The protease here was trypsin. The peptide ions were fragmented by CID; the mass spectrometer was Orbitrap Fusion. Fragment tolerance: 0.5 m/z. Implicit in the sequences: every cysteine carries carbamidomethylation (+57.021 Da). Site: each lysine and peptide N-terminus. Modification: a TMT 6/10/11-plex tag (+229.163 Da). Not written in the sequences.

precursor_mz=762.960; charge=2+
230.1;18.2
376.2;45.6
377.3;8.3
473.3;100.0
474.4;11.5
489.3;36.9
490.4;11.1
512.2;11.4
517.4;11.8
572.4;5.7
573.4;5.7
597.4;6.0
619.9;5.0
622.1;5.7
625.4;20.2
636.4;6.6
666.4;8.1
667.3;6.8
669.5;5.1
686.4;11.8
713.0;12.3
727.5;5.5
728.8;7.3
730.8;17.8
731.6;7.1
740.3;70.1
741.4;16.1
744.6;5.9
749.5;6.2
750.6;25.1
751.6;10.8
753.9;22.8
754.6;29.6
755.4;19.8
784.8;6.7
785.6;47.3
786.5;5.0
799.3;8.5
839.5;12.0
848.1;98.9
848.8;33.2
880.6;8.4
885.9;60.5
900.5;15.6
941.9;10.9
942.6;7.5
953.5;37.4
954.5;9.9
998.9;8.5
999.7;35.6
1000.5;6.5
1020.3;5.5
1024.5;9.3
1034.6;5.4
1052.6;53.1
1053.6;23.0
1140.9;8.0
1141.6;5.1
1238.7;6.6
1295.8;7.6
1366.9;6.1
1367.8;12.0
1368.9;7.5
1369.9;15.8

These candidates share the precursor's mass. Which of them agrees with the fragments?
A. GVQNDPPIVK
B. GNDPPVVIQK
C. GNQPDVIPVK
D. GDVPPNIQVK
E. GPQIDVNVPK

E
Matching b and y ions: 3 for A, 3 for B, 7 for C, 4 for D and 15 for E.

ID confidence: confident
Annotated peaks: y1 376.2 | y1 isotope 377.3 | y2 473.3 | y2 isotope 474.4 | b3 512.2 | y3 572.4 | a4 597.4 | y9++ 619.9 | b4 625.4 | y4-NH3 669.5 | y4 686.4 | b5 740.3 | b5 isotope 741.4 | parent-H2O++ 753.9 | y5 785.6 | y5 isotope 786.5 | b6 839.5 | y6 900.5 | b7 953.5 | b7 isotope 954.5 | b8-H2O 1034.6 | b8 1052.6 | b8 isotope 1053.6 | y8 1141.6 | y9 1238.7